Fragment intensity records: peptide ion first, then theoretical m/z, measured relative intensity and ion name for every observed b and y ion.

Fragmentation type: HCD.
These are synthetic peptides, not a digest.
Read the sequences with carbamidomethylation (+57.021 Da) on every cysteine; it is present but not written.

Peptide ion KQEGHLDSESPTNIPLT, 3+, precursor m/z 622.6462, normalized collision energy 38
* (120.066,2700) = y_1
* (233.150,3799) = y_2
* (257.161,800) = b_2
* (290.646,500) = b_5^2
* (330.202,10000) = y_3
* (386.203,700) = b_3
* (404.701,1000) = b_7^2
* (448.217,1100) = b_8^2
* (512.738,2000) = b_9^2
* (556.254,6001) = b_10^2
* (580.284,2400) = b_5
* (604.781,1801) = b_11^2
* (655.305,2300) = b_12^2
* (693.368,2700) = b_6
* (712.326,3000) = b_13^2
* (768.868,900) = b_14^2
* (808.395,2900) = b_7
* (895.427,500) = b_8
* (1024.469,2600) = b_9
* (1111.501,5098) = b_10

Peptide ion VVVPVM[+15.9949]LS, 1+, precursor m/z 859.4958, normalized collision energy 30
* (199.144,2100) = b_2
* (298.213,600) = b_3
* (366.169,3999) = y_3
* (395.265,800) = b_4
* (465.238,500) = y_4
* (494.334,200) = b_5
* (562.291,10000) = y_5
* (641.369,400) = b_6
* (661.359,1600) = y_6

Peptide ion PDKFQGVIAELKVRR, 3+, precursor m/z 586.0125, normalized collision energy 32
* (175.119,2200) = y_1
* (213.087,1700) = b_2
* (279.695,100) = y_4^2
* (336.237,1200) = y_5^2
* (341.182,1300) = b_3
* (400.759,100) = y_6^2
* (430.288,200) = y_3
* (436.277,200) = y_7^2
* (488.250,1300) = b_4
* (492.819,500) = y_8^2
* (542.353,500) = y_9^2
* (543.285,200) = b_10^2
* (558.383,200) = y_4
* (570.864,4299) = y_10^2
* (616.309,400) = b_5
* (634.893,5498) = y_11^2
* (671.468,200) = y_5
* (708.428,10000) = y_12^2
* (772.475,3899) = y_13^2
* (791.459,300) = b_14^2
* (829.989,4199) = y_14^2
* (871.547,100) = y_7
* (956.520,100) = b_9
* (984.631,200) = y_8
* (1085.563,300) = b_10

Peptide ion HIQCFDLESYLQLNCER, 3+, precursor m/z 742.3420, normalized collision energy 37
* (175.119,5898) = y_1
* (251.150,2300) = b_2
* (304.162,1500) = y_2
* (379.209,1600) = b_3
* (401.171,1700) = b_6^2
* (457.713,400) = b_7^2
* (464.192,2000) = y_3
* (539.240,2900) = b_4
* (578.235,7202) = y_4
* (686.308,1300) = b_5
* (691.319,9502) = y_5
* (801.335,10000) = b_6
* (819.378,9600) = y_6
* (914.419,3701) = b_7
* (932.462,7202) = y_7
* (1043.462,1700) = b_8
* (1044.480,700) = y_16^2
* (1095.525,1801) = y_8
* (1130.494,1600) = b_9
* (1182.557,2000) = y_9
* (1293.557,600) = b_10
* (1406.641,500) = b_11

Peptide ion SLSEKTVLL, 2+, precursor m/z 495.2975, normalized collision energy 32
* (132.102,8999) = y_1
* (201.123,9502) = b_2
* (245.186,4800) = y_2
* (288.155,900) = b_3
* (417.198,1000) = b_4
* (445.302,200) = y_4
* (545.293,10000) = b_5
* (573.397,2000) = y_5
* (646.341,4099) = b_6
* (702.440,1000) = y_6
* (745.409,5698) = b_7
* (789.472,8599) = y_7
* (858.493,2000) = b_8

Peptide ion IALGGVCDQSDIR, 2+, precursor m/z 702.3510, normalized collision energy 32
* (175.119,1200) = y_1
* (185.128,7798) = b_2
* (288.203,6802) = y_2
* (298.213,600) = b_3
* (355.234,300) = b_4
* (403.230,500) = y_3
* (412.255,300) = b_5
* (447.193,1400) = y_7^2
* (490.262,1300) = y_4
* (496.727,400) = y_8^2
* (511.324,300) = b_6
* (525.238,300) = y_9^2
* (553.748,700) = y_10^2
* (610.290,1801) = y_11^2
* (618.321,2700) = y_5
* (645.809,300) = y_12^2
* (733.348,2800) = y_6
* (893.378,9199) = y_7
* (992.447,1500) = y_8
* (1049.468,3401) = y_9
* (1106.490,10000) = y_10
* (1219.574,2700) = y_11
* (1290.611,900) = y_12

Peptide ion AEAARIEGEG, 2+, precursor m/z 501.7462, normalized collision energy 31
* (201.087,7002) = b_2
* (205.082,300) = y_2
* (262.103,500) = y_3
* (272.124,900) = b_3
* (343.161,200) = b_4
* (371.198,200) = b_7^2
* (391.146,200) = y_4
* (399.709,200) = b_8^2
* (466.228,300) = y_9^2
* (499.262,900) = b_5
* (612.346,800) = b_6
* (660.331,1200) = y_6
* (731.368,2400) = y_7
* (741.389,2800) = b_7
* (798.410,2300) = b_8
* (802.405,10000) = y_8
* (927.453,600) = b_9
* (931.448,700) = y_9